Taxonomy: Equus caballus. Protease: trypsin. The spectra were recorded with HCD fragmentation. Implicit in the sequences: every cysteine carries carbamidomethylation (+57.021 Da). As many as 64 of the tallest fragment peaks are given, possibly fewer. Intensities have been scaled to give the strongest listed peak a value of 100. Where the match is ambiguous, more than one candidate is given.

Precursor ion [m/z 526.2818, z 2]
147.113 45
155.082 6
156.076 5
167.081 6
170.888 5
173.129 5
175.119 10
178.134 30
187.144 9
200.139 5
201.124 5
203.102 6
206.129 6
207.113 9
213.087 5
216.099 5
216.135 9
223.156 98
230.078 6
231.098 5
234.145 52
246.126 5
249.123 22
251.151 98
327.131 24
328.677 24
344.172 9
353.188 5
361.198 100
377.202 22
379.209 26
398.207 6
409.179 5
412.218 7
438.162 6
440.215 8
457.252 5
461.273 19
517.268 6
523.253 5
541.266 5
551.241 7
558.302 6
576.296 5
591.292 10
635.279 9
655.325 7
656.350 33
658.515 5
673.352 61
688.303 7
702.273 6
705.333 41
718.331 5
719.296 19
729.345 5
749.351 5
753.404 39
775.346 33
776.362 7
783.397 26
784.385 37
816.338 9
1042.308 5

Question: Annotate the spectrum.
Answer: y1 (147.11), y2 (234.15), y4 (461.27), y5 (576.30), y6 (673.35), b2 (251.15), b3 (379.21), b5 (591.29), b6 (705.33), y2-H2O (216.14), y7-H2O (783.40), y7-NH3 (784.39), b3-H2O (361.20), b6-NH3 (688.30), a2 (223.16), internal LS-CO (173.13), internal LS (201.12), internal PD (213.09), internal DN (230.08), internal PDN (327.13), internal PDNL (440.22)

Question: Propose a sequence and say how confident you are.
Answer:
1. HLQPDNLSK [0.99]